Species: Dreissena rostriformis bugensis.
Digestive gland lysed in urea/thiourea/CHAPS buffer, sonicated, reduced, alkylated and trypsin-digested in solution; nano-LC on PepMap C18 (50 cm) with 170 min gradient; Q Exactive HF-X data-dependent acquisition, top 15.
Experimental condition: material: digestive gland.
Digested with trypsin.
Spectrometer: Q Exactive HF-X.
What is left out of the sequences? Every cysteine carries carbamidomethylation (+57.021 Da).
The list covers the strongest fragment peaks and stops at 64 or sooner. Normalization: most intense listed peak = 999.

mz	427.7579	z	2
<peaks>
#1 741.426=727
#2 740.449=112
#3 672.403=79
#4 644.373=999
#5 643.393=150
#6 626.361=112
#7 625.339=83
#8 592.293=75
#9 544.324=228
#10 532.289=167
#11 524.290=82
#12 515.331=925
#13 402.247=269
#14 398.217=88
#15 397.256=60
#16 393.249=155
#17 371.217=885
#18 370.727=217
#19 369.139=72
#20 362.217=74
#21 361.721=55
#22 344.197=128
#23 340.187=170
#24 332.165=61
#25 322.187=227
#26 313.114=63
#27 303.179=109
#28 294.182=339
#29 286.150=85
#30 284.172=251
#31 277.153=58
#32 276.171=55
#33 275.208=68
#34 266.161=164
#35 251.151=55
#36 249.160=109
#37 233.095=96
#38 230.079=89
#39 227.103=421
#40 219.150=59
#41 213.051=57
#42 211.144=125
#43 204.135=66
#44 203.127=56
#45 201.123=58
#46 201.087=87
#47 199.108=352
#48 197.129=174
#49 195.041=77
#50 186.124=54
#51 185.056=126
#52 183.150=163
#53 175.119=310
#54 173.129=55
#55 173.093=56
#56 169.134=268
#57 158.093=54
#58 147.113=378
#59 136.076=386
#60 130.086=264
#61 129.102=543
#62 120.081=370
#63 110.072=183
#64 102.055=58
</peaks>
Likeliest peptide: IPELVQR (0.99)
Modifications: none | Molecular formula: C38H67N11O11 | Calculated monoisotopic mass: 853.5022 Da | Precursor mass error: -1.1 ppm | Cleavages seen: 6 of 6 | Neutral mass: 853.501 Da | Peptide ends: one end was not made by the enzyme | Order not fixed by the main ion series: none
Ions assigned: [(175.119, "y1"), (303.179, "y2"), (402.247, "y3"), (515.331, "y4"), (644.373, "y5"), (741.426, "y6"), (371.217, "y6^2+"), (211.144, "b2"), (340.187, "b3"), (158.093, "y1-NH3"), (286.150, "y2-NH3"), (626.361, "y5-H2O"), (183.150, "a2"), (102.055, "immonium E")]